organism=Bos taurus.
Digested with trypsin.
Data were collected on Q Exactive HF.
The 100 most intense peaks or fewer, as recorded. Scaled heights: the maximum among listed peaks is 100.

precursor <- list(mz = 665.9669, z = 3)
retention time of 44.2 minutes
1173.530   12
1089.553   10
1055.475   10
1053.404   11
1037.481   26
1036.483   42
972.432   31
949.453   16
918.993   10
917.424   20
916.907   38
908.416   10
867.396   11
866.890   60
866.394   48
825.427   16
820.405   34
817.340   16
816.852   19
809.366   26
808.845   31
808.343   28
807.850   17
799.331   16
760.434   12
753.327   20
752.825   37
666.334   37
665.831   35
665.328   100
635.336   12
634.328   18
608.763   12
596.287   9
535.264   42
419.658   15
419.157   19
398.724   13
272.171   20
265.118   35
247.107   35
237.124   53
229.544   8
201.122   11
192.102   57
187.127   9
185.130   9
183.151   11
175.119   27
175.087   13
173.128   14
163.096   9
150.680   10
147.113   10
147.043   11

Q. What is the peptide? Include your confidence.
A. YTVQDESHSEWVSC[Propionamide]VR
P(correct): 99%

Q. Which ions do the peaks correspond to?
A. 173.128 is internal TV-CO; 175.119 is y1; 201.122 is internal TV; 237.124 is a2; 247.107 is b2-H2O; 265.118 is b2; 535.264 is y4; 634.328 is y5; 635.336 is y5 isotope; 752.825 is y12++; 753.327 is y12++ isotope; 807.850 is y13-H2O++; 808.343 is y13-NH3++; 808.845 is y13-NH3++ isotope; 816.852 is y13++; 820.405 is y6; 866.394 is y14++; 866.890 is y14++ isotope; 867.396 is y14++ 2nd isotope; 908.416 is y15-NH3++; 916.907 is y15++; 949.453 is y7; 1036.483 is y8; 1037.481 is y8 isotope; 1173.530 is y9

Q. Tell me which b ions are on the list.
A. b2.

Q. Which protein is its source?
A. Small ribosomal subunit protein RACK1 (RACK1, P63243), residues 140 to 155 (other genes whose proteins hold it: 1).